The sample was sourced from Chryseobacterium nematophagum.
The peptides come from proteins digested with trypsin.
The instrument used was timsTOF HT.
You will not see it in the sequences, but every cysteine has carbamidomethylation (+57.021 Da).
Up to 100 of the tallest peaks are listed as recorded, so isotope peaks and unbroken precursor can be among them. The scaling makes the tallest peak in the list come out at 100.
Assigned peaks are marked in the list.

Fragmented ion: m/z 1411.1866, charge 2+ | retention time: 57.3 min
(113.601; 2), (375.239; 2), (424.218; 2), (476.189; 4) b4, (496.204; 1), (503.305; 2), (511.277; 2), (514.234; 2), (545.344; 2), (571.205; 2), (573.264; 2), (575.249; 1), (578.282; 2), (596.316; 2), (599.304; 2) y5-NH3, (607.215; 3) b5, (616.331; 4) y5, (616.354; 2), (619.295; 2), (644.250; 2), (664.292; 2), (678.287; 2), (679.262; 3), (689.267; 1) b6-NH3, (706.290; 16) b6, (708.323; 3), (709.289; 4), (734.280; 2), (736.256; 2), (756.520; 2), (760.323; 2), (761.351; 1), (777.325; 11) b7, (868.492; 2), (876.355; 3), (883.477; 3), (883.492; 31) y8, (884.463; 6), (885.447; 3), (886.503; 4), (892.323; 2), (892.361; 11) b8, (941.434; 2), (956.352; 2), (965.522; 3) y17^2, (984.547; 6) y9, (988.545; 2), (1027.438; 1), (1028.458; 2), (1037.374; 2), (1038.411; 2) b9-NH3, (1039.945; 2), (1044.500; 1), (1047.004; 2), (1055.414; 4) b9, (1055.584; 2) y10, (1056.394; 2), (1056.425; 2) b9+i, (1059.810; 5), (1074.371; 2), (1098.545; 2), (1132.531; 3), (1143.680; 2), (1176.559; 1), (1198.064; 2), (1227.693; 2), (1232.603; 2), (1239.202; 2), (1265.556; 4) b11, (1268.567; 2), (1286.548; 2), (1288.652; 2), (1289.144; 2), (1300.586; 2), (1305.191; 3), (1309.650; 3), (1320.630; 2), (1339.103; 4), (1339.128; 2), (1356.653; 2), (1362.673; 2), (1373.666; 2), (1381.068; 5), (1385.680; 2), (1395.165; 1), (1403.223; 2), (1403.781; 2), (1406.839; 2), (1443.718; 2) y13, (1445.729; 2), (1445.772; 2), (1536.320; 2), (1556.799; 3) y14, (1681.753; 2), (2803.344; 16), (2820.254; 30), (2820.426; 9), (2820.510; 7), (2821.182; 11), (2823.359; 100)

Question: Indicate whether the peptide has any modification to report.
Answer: The answer is no.

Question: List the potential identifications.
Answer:
* MDQTMVADYPIIDWSATPAVNQNIK: 99%

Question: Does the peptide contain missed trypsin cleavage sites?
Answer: It has none.

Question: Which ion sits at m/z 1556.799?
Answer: The peak at m/z 1556.799 is y14: the last 14 residues (IDWSATPAVNQNIK), charge 1+.

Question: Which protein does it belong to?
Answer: S9 family peptidase (D1632_05005, A0A3M7LE73), residues 204 to 228; the same sequence is also encoded elsewhere (other genes: 1).

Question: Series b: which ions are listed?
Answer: b4, b5, b6, b7, b8, b9 and b11.